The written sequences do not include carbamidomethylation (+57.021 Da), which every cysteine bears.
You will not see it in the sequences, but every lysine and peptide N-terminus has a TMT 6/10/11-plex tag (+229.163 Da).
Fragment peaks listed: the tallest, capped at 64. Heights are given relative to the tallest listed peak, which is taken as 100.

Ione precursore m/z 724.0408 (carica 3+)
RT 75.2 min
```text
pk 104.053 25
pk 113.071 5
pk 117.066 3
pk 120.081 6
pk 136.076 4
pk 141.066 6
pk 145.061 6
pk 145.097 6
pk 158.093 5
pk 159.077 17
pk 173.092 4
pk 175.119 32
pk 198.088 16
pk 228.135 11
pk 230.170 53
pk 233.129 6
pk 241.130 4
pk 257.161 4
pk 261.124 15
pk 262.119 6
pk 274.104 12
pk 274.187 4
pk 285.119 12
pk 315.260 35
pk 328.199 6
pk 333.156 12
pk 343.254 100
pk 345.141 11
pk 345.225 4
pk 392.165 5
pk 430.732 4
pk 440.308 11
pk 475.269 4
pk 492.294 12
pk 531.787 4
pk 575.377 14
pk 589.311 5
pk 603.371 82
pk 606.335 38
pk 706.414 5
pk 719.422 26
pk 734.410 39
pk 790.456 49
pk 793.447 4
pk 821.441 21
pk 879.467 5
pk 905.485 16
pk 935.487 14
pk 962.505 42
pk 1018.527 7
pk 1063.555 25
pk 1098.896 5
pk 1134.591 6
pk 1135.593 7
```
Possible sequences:
1. IPYMSGGTATGDAINFAVR (confident, 99%)
Modified residues: only the fixed ones
Monoisotopic mass: 2169.1091 Da
Protein: Cochlin isoform X1 (coch, A0AC58HMA5)
Location: 442-460
Stretches of unproven order: none
Fragment ions: 104.053 M immonium | 117.066 int SG-CO | 120.081 F immonium | 136.076 Y immonium | 141.066 int GT-H2O | 145.061 int SG | 145.097 int TA-CO | 158.093 y1-NH3 | 159.077 int GT | 173.092 int TA | 175.119 y1 | 228.135 int IN | 230.170 cleaved tag | 233.129 int PY-CO | 257.161 y2-NH3 | 261.124 int PY | 262.119 int NF | 274.104 int TGD | 274.187 y2 | 315.260 a1 | 328.199 y3-NH3 | 333.156 int NFA | 343.254 b1 | 345.141 int ATGD | 345.225 y3 | 392.165 int PYM | 440.308 b2 | 475.269 y4-NH3 | 492.294 y4 | 575.377 a3 | 589.311 y5-NH3 | 603.371 b3 | 606.335 y5 | 706.414 a4 | 719.422 y6 | 734.410 b4 | 790.456 y7 | 793.447 a5 | 821.441 b5 | 905.485 y8 | 935.487 b7 | 962.505 y9 | 1018.527 b8-H2O | 1063.555 y10 | 1134.591 y11 | 1135.593 y11 M+1

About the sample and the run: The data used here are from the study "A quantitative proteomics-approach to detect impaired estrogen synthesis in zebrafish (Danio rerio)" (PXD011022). Organism of origin: Danio rerio. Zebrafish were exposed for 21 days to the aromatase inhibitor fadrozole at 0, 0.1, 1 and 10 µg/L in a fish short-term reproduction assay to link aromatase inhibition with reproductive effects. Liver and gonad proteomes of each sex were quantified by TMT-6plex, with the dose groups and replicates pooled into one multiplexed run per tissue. The peptides come from proteins digested with trypsin. Source instrument: Q Exactive.